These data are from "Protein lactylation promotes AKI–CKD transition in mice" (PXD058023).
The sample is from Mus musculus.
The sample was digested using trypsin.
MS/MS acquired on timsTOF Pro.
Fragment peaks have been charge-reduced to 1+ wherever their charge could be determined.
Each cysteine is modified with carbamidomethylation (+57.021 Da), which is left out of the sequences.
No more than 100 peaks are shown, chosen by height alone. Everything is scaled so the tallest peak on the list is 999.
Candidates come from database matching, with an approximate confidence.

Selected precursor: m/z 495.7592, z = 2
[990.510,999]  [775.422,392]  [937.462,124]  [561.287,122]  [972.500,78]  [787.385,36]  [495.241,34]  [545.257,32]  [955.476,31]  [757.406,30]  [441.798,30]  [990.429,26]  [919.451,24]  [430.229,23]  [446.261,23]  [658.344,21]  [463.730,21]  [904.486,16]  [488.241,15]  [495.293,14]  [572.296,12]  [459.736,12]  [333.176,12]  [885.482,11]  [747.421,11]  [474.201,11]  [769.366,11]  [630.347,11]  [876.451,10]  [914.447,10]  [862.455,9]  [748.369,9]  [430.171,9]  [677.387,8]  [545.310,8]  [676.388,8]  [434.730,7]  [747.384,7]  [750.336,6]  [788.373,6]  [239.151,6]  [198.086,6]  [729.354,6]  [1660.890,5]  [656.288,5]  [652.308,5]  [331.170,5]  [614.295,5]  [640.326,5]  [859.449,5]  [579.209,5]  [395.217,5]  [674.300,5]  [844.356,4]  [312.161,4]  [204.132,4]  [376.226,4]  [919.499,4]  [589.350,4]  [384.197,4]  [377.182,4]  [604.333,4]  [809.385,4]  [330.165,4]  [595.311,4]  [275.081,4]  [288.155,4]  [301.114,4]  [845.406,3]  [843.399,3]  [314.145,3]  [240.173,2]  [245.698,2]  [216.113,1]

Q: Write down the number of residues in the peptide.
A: 8 residues in total.

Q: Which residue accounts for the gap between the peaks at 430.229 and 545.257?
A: Observed difference: 115.028. Matching residue: aspartate (D). Residue mass: 115.027.

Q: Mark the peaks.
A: 198.086: b2-H2O; 204.132: y2; 333.176: y3; 430.229: b3; 446.261: y4; 545.257: b4; 561.287: y5; 572.296: internal K[hydroxyisobutyryl]DIE; 630.347: a5; 640.326: b5-H2O; 658.344: b5; 757.406: y6-H2O; 769.366: b6-H2O; 775.422: y6; 787.385: b6; 990.510: precursor

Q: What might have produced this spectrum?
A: SQK[hydroxyisobutyryl]DIEGK (confidence 0.90)

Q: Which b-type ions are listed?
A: b3, b4, b5 and b6.

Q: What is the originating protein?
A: Dynamin-2 (Dnm2, P39054), residues 238 to 245.